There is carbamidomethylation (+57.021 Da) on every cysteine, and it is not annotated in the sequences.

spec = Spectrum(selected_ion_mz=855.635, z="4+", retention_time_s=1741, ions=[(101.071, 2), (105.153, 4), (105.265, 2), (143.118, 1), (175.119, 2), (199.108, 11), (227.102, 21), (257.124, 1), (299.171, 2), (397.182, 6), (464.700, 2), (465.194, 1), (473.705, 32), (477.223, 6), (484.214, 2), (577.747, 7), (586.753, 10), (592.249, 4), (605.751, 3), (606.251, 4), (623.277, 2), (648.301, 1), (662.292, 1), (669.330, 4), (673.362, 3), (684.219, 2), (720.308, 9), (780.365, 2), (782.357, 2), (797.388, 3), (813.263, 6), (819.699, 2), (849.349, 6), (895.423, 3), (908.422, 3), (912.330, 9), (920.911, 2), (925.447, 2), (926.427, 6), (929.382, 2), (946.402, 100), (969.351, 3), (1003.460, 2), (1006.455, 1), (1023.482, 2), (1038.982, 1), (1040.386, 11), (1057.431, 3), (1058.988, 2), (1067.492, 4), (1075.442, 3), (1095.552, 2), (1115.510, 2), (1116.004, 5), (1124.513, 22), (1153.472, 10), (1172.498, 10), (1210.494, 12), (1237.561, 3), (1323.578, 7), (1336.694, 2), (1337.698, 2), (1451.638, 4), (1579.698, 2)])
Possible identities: {"SDDNDHEVGALGLQQGKSPGAGNPEPEQDCAAR": "secure, 99%"}
Intensity explained: 89%; Backbone bonds with an ion: 22 of 32; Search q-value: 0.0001; From protein: Myosin light chain kinase 3 (MYLK3, Q32MK0); Organism: Homo sapiens; Precursor neutral mass: 3418.511 Da; Stretches of unproven order: S1-H6, G16-S18, P19-G20, C30-A32
Annotation:
- y8, 946.402
- y8++, 473.705
- b23++, 1124.513
- int(PE), 227.102
- b12, 1210.494
- b10, 1040.386
- int(PE-CO), 199.108
- y10, 1172.498
- y10++, 586.753
- b11, 1153.472
- b8, 912.330
- y6, 720.308
- b13, 1323.578
- y10-H2O++, 577.747
- b7, 813.263
- y4, 477.223
- int(PGAGN), 397.182
- y7, 849.349
- b18++, 926.427
- b23-NH3++, 1116.004
- b22++, 1067.492
- b14, 1451.638
- y5, 592.249
- b12++ M+1, 606.251
- b12++, 605.751
- b25++, 1237.561
- b9, 969.351
- y9, 1075.442
- y9-H2O, 1057.431
- b15, 1579.698
- b23-H2O++, 1115.510
- b6, 684.219
- y8-H2O++, 464.700
- b20++, 1003.460
- y1, 175.119
- b24+++, 782.357
- y8-NH3, 929.382
- immonium Q, 101.071
- y18++, 920.911
- int(GLQ), 299.171
- y8-NH3++, 465.194
- b13++, 662.292
- b21++, 1038.982
- int(QQ), 257.124

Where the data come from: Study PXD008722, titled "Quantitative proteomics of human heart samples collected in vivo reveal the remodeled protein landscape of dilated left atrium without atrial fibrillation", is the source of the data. Sample species: Homo sapiens. Recorded for this sample: material: right atrium biopsy; clinical group: mitral valve regurgitation; fraction: 12. Cleavage enzyme: trypsin. Acquisition details: instrument Q Exactive, fragmentation HCD.